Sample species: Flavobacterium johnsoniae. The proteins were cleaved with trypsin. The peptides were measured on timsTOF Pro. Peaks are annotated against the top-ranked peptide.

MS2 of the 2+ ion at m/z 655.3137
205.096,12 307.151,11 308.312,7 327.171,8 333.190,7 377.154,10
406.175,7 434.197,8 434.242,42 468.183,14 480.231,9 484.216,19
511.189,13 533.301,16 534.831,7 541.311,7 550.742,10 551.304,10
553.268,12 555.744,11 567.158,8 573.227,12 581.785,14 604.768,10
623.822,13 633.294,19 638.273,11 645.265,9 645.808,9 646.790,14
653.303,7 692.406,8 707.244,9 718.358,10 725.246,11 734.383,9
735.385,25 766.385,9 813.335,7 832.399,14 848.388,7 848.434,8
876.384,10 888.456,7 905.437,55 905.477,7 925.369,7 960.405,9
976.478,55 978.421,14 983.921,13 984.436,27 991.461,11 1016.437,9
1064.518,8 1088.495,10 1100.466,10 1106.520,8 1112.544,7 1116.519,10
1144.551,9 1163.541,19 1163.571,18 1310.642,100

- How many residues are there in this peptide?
  12 residues.

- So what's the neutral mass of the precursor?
  Evaluating 2 × (m/z − 1.00728) gives 1308.613 Da.

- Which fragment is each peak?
  333.190 (y2), 434.242 (y3), 533.301 (y4), 734.383 (y6), 848.434 (y7), 905.437 (y8), 976.478 (y9), 553.268 (y10++), 581.785 (y11++), 205.096 (b2), 876.384 (b9), 480.231 (y9-NH3++), 1088.495 (y10-NH3), 1144.551 (y11-H2O), 960.405 (b10-NH3), 848.388 (a9), 646.790 (precursor-NH3++)

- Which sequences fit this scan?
  FGEAGNNSVTWK, secure, 99%

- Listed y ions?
  y2, y3, y4, y6, y7, y8, y9, y10 and y11.

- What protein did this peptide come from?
  Penicillin amidase Cysteine peptidase. MEROPS family C59 (SAMN05444388_110155, A0A1M5SVM8), residues 63 to 74.